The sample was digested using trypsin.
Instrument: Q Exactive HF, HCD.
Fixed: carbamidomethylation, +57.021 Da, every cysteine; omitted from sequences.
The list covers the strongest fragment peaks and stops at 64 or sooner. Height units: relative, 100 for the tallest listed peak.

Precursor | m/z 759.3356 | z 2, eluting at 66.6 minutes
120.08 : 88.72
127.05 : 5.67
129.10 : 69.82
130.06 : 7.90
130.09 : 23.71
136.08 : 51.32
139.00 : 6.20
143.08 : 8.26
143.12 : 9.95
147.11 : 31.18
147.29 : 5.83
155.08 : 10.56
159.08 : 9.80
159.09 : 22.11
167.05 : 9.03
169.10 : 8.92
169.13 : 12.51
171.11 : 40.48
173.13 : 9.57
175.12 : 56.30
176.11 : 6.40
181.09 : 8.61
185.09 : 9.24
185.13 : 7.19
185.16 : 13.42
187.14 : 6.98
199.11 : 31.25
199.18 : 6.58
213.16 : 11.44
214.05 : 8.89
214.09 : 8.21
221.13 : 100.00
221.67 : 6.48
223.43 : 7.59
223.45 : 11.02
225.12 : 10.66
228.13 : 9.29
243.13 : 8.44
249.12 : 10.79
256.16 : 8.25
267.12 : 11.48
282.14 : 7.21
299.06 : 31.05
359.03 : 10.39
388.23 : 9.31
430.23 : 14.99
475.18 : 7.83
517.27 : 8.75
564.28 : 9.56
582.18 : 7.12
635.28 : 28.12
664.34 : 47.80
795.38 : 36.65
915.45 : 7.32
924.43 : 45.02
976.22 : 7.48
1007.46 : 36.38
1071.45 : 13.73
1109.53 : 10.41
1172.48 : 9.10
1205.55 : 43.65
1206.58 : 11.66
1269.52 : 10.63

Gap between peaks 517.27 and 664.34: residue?
The gap is 147.07, which matches phenylalanine (F), residue mass 147.07.

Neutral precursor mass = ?
1516.657 Da; that is (m/z − 1.00728) times 2.

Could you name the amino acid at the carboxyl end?
R, arginine.

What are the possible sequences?
#1 TFPTM(ox)EMFENVR	very strong

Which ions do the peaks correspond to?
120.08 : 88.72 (immonium F)
127.05 : 5.67 (?)
129.10 : 69.82 (?)
130.06 : 7.90 (?)
130.09 : 23.71 (?)
136.08 : 51.32 (?)
139.00 : 6.20 (?)
143.08 : 8.26 (?)
143.12 : 9.95 (?)
147.11 : 31.18 (?)
147.29 : 5.83 (?)
155.08 : 10.56 (?)
159.08 : 9.80 (?)
159.09 : 22.11 (?)
167.05 : 9.03 (?)
169.10 : 8.92 (?)
169.13 : 12.51 (?)
171.11 : 40.48 (?)
173.13 : 9.57 (?)
175.12 : 56.30 (y1)
176.11 : 6.40 (?)
181.09 : 8.61 (?)
185.09 : 9.24 (?)
185.13 : 7.19 (?)
185.16 : 13.42 (?)
187.14 : 6.98 (?)
199.11 : 31.25 (?)
199.18 : 6.58 (?)
213.16 : 11.44 (?)
214.05 : 8.89 (?)
214.09 : 8.21 (?)
221.13 : 100.00 (a2)
221.67 : 6.48 (?)
223.43 : 7.59 (?)
223.45 : 11.02 (?)
225.12 : 10.66 (?)
228.13 : 9.29 (?)
243.13 : 8.44 (?)
249.12 : 10.79 (b2)
256.16 : 8.25 (?)
267.12 : 11.48 (?)
282.14 : 7.21 (?)
299.06 : 31.05 (?)
359.03 : 10.39 (?)
388.23 : 9.31 (y3)
430.23 : 14.99 (?)
475.18 : 7.83 (int. PTM(ox)E)
517.27 : 8.75 (y4)
564.28 : 9.56 (?)
582.18 : 7.12 (?)
635.28 : 28.12 (y10 2+)
664.34 : 47.80 (y5)
795.38 : 36.65 (y6)
915.45 : 7.32 (?)
924.43 : 45.02 (?)
976.22 : 7.48 (?)
1007.46 : 36.38 (y8-CH4SO)
1071.45 : 13.73 (y8)
1109.53 : 10.41 (?)
1172.48 : 9.10 (?)
1205.55 : 43.65 (y10-CH4SO)
1206.58 : 11.66 (?)
1269.52 : 10.63 (?)